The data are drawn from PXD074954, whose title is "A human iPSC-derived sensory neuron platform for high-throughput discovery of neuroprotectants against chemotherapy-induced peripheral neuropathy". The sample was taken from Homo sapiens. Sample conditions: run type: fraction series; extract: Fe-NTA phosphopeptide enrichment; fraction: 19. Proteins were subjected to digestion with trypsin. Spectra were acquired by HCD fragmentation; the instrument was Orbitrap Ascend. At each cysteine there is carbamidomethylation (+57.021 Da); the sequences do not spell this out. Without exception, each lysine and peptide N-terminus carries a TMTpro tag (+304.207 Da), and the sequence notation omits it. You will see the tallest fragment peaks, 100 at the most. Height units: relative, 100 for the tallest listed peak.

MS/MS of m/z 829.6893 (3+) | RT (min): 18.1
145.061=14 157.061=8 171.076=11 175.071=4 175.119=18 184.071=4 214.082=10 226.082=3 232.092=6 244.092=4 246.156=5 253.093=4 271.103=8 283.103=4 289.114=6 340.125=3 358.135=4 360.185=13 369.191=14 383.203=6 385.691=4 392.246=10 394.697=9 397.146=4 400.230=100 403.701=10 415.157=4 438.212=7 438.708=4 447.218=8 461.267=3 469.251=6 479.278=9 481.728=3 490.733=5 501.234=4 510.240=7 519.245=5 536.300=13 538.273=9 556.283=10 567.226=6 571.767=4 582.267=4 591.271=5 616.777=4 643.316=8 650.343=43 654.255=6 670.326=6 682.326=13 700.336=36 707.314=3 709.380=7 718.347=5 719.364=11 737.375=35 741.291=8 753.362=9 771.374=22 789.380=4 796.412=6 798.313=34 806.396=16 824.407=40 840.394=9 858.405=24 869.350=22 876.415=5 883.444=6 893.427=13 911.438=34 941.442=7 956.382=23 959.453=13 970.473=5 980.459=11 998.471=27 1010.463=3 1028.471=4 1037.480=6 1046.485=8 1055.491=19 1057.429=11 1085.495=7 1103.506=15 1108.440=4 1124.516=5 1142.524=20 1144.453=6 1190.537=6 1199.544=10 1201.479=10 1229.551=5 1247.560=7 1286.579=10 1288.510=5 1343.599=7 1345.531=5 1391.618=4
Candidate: SSGNSSSSGSGSGSTSAGSSS[Phospho]PGAR
Assignment confidence: 0.99
Mods: phosphorylation on S21 | Formula: C84[13C]7H153N30[15N]2O47P | Theoretical neutral mass: 2486.0479 Da | Precursor mass error: -0.7 ppm | Intensity explained: 77% | Backbone bonds with an ion: 23 of 24 | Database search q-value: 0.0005 | Measured neutral mass: 2486.046 Da | Order not fixed by the main ion series: P22-G23
Peak annotations: y1 +R 175.119, y2 +A 246.156, y4 +PG 400.230, y5 +S[Phospho] 567.226, y6 +S 654.255, y7 +S 741.291, y8 +G 798.313, y9 +A 869.350, y10 +S 956.382, y11 +T 1057.429, y12 +S 1144.453, y13 +G 1201.479, y14 +S 1288.510, y15 +G 1345.531, b1 +S 392.246, b2 +S 479.278, b3 +G 536.300, b4 +N 650.343, b5 +S 737.375, b6 +S 824.407, b7 +S 911.438, b8 +S 998.471, b9 +G 1055.491, b10 +S 1142.524, b11 +G 1199.544, b12 +S 1286.579, b13 +G 1343.599, y4-NH3 383.203, y5-H3PO4 469.251, y6-H3PO4 556.283, y7-H3PO4 643.316, y8-H3PO4 700.336, y9-H3PO4 771.374, y10-H3PO4 858.405, y11-H3PO4 959.453, y12-H3PO4 1046.485, y13-H3PO4 1103.506, y14-H3PO4 1190.537, y15-H3PO4 1247.560, y17-H3PO4 1391.618, b2-H2O 461.267, b5-H2O 719.364, b6-H2O 806.396, b7-H2O 893.427, b8-H2O 980.459, b9-H2O 1037.480, b10-H2O 1124.516, a5 709.380, a6 796.412, a7 883.444, a8 970.473, int(SG) 145.061, int(SS-H2O) 157.061, int(SS) 175.071, int(SSG-H2O) 214.082, int(SSG) 232.092, int(NSS-H2O) 271.103, int(NSS) 289.114